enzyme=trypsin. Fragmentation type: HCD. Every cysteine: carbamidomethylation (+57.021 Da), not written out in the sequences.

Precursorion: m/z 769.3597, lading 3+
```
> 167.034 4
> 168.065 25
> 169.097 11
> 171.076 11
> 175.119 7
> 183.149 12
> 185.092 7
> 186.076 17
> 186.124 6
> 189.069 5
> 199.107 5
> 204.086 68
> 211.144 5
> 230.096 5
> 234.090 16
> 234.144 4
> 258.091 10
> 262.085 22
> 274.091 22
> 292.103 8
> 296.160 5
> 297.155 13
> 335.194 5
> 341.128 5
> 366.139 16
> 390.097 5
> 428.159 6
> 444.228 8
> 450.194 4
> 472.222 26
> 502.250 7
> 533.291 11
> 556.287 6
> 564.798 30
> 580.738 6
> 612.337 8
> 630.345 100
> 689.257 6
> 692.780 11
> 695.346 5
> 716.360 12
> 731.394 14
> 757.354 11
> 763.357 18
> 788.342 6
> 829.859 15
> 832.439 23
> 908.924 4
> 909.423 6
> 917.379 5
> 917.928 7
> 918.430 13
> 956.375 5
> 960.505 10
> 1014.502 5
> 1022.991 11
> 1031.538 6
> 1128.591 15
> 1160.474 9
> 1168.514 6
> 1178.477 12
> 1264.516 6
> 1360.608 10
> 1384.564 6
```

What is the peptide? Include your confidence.
CTPLPCSTSSSPAQTTPPTTSK (99%)

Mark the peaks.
{"234.14": "y2", "335.19": "y3", "533.29": "y5", "630.35": "y6", "731.39": "y7", "832.44": "y8", "960.51": "y9", "1031.54": "y10", "1128.59": "y11", "564.80": "y11^2", "695.35": "y14^2", "917.93": "y18^2", "1022.99": "y20^2", "262.09": "b2", "472.22": "b4", "917.38": "b8", "1178.48": "b11", "612.34": "y6-H2O", "1014.50": "y10-NH3", "556.29": "y11-NH3^2", "908.92": "y18-H2O^2", "909.42": "y18-NH3^2", "341.13": "b3-H2O", "1160.47": "b11-H2O", "234.09": "a2", "444.23": "a4", "763.36": "p-H2O^3", "169.10": "internal-PA", "183.15": "internal-PL-CO", "185.09": "internal-SP", "199.11": "internal-TP", "211.14": "internal-PL", "230.10": "internal-PC-CO", "258.09": "internal-PC", "296.16": "internal-TPP", "297.16": "internal-PAQ", "918.43": "y18^2 iso1"}

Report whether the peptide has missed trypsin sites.
None were missed.

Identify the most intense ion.
The ion y6 accounts for m/z 630.345: the last 6 residues (PPTTSK), charge 1+.

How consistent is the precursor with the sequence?
With a calculated m/z of 769.3595, the error comes to +0.3 ppm.

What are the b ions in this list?
b2, b4, b8 and b11.